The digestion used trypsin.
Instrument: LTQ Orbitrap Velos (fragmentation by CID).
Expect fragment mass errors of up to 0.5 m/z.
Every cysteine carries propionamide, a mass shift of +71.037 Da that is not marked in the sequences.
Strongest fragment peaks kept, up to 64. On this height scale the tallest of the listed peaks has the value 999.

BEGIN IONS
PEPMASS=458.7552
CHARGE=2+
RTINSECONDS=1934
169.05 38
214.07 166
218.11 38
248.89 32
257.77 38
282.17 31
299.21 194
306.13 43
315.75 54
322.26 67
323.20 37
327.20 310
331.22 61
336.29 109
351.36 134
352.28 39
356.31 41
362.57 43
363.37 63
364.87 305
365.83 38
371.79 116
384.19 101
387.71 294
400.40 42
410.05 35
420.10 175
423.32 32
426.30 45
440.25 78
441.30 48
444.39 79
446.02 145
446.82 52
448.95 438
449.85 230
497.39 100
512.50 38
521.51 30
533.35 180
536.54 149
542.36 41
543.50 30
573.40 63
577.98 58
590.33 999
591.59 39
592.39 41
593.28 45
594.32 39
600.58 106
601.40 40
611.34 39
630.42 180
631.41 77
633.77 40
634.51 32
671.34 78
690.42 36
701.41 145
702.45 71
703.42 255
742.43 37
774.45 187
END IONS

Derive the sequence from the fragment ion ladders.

From precursor m/z 458.7552 and charge 2+, the neutral mass comes to 915.496 Da.

We read the y series from the C-terminus, starting from water plus a proton (19.018):
y2 306.13: +287.11 = possibly C(+71.04) + L/I, or M + R, or T + W (order not shown)
y3 420.10: +113.97 = N
y4 533.35: +113.25 = L/I
y5 590.33: +56.98 = G
y6 703.42: +113.09 = L/I
y7 774.45: +71.03 = A
From the end of the y ladder to the whole peptide (MH+): 142.05 = a gap consistent with A + A

b series read N-terminus first; origin at a proton (1.007):
b? 214.07: +213.06 = possibly G + R, or N + V (order not shown)
b? 327.20: +113.13 = L/I
b? 384.19: +56.99 = G
b? 497.39: +113.20 = L/I
b? 611.34: +113.95 = N
b? 742.43: +131.09 = M
Step from the last b ion to MH+ less water: 156.06 = R

Combined: [142.05 Da]ALGLNMR. These steps give only the mass of each gap. Leu and Ile weigh the same, so both are written L.

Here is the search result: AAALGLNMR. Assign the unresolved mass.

142.05 = AA (calculated 142.074)
Peptide mass: 915.496 Da (calculated).

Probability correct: 99%
Fragment matches:
306.13 → y2 +MR
420.10 → y3 +N
533.35 → y4 +L
590.33 → y5 +G
703.42 → y6 +L
774.45 → y7 +A
387.71 → y7++
214.07 → b3 +AAA
327.20 → b4 +L
384.19 → b5 +G
497.39 → b6 +L
611.34 → b7 +N
742.43 → b8 +M
593.28 → b7-H2O
299.21 → a4